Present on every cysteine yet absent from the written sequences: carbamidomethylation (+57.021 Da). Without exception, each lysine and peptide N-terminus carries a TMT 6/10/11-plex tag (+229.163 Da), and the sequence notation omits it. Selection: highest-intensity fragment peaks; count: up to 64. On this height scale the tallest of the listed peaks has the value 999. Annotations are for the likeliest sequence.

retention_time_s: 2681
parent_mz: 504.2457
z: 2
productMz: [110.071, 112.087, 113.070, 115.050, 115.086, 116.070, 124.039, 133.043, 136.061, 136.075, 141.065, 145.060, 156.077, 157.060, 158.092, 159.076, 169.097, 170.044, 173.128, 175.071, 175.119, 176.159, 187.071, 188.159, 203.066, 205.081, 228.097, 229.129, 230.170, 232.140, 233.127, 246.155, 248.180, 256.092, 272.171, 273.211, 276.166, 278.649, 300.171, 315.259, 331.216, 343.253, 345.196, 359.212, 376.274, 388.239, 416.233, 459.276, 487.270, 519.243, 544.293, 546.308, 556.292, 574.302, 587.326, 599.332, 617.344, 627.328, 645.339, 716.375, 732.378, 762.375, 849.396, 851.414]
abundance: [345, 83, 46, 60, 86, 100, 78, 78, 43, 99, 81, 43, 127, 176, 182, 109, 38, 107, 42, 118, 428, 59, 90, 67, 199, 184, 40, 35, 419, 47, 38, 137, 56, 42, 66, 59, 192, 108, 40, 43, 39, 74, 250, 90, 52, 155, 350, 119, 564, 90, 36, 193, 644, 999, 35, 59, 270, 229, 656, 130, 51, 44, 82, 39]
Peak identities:
m/z 141.065: internal AS-H2O
m/z 159.076: internal AS
m/z 175.071: internal SD-CO
m/z 187.071: y2-H2O
m/z 203.066: internal SD
m/z 205.081: y2
m/z 230.170: cleaved tag
m/z 345.196: b1
m/z 388.239: a2
m/z 416.233: b2
m/z 459.276: a3
m/z 487.270: b3
m/z 546.308: a4
m/z 556.292: b4-H2O
m/z 574.302: b4
m/z 617.344: a5
m/z 627.328: b5-H2O
m/z 645.339: b5
m/z 716.375: b6
Leading candidate: DAASAASDA - very high, 99%
PTMs: only the fixed ones | Molecular formula: C37[13C]4H67N10[15N]O18 | Precursor mass error: -0.2 ppm | Share of listed intensity explained: 60% | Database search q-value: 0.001 | Protein: Nucleolar pre-ribosomal-associated protein 1 (URB1, O60287) | Order not fixed by the main ion series: D8-A9

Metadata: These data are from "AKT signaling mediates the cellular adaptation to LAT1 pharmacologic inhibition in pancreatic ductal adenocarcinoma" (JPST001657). Sample: Homo sapiens. The sample: strain: MIA PaCa-2; material: cells. Proteins were subjected to digestion with trypsin. The instrument was Q Exactive.